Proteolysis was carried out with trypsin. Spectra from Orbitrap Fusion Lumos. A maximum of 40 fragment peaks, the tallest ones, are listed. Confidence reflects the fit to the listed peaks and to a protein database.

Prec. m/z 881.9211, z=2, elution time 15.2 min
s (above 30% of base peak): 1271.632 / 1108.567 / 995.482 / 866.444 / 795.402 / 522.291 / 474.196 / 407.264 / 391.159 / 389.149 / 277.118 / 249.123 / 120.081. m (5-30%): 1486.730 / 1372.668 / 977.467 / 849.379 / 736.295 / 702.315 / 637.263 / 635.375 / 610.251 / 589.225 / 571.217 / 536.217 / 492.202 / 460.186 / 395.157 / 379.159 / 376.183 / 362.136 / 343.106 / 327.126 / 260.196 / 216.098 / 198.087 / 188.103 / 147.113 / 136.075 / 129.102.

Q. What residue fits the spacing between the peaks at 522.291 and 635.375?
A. A residue mass of 113.084, that of leucine or isoleucine (L/I), matches the observed gap of 113.084.

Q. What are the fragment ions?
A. 120.081 [imm(F)], 129.102 [y1-H2O], 136.075 [imm(Y)], 147.113 [y1], 188.103 [NT-CO internal], 198.087 [NT-H2O internal], 216.098 [NT internal], 249.123 [a2], 260.196 [y2], 277.118 [b2], 376.183 [LDF internal], 379.159 [NTY internal], 389.149 [C(cam)LD internal], 391.159 [b3], 407.264 [y3], 460.186 [AC(cam)LD internal], 474.196 [b4-H2O], 492.202 [b4], 522.291 [y4], 536.217 [C(cam)LDF internal], 635.375 [y5], 637.263 [b5-H2O], 795.402 [y6], 866.444 [y7], 977.467 [y8-H2O], 995.482 [y8], 1108.567 [y9], 1271.632 [y10], 1372.668 [y11], 1486.730 [y12]

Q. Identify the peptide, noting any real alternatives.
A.
- FENTYIEAC(cam)LDFIK: 99%

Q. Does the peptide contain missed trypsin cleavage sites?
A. It has none.

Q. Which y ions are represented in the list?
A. y1, y2, y3, y4, y5, y6, y7, y8, y9, y10, y11 and y12.

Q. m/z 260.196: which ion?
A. It is y2 at m/z 260.196: the last 2 residues (IK), charge 1+.